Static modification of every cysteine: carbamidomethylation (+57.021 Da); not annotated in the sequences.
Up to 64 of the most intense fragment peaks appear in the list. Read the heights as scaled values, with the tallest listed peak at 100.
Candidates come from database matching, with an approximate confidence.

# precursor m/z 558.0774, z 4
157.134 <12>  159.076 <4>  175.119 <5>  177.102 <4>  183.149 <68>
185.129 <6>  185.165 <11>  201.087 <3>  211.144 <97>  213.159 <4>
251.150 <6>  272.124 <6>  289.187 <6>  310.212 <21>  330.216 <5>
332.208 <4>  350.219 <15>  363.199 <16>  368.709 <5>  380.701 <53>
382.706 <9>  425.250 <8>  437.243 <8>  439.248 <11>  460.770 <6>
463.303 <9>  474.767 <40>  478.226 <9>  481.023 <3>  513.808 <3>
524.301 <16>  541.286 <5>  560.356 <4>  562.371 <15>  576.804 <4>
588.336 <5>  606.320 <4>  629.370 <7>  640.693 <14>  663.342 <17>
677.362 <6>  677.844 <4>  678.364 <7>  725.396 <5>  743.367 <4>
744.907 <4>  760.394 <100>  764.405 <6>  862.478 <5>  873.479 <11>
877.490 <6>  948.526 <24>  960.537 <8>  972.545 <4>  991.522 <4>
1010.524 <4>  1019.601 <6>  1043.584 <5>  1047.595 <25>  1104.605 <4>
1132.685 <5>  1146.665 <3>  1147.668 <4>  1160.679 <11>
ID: PLVPEGRPNLLAVLPGKDTSR - 0.99
Formula: C99H169N29O29 | Calculated mass: 2228.2641 Da | Precursor error: +7.3 ppm | Intensity explained: 59% | Bond coverage: 11 of 20 | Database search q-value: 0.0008 | Protein match: Succinyl-diaminopimelate desuccinylase (COPRO5265_0246, B5Y767) | Residues: 64-84 | Precursor neutral mass: 2228.280 Da | Cleavage: one end was not made by the enzyme | Residues the ladder does not order: P1-L2, P4-L11, T19-S20
Matched peaks: 157.134: int LA-CO | 175.119: y1 | 183.149: a2 | 185.129: int LA | 185.165: int LV-CO | 211.144: b2 | 213.159: int LV | 310.212: b3 | 363.199: y3 | 380.701: y7++ | 437.243: y8++ | 478.226: y4 | 606.320: y5 | 629.370: b12++ | 640.693: y18+++ | 663.342: y6 | 743.367: y7-NH3 | 760.394: y7 | 873.479: y8 | 972.545: y9 | 1043.584: y10

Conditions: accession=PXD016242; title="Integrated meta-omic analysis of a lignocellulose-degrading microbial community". Experimental condition: organism: SEM1b microbial consortium (Ruminiclostridium thermocellum, Coprothermobacter proteolyticus, Methanothermobacter thermautotrophicus and others); material: cells from culture; medium: spruce cellulose medium; time: 23 h. The sample was digested using trypsin. Measured on Q Exactive (HCD).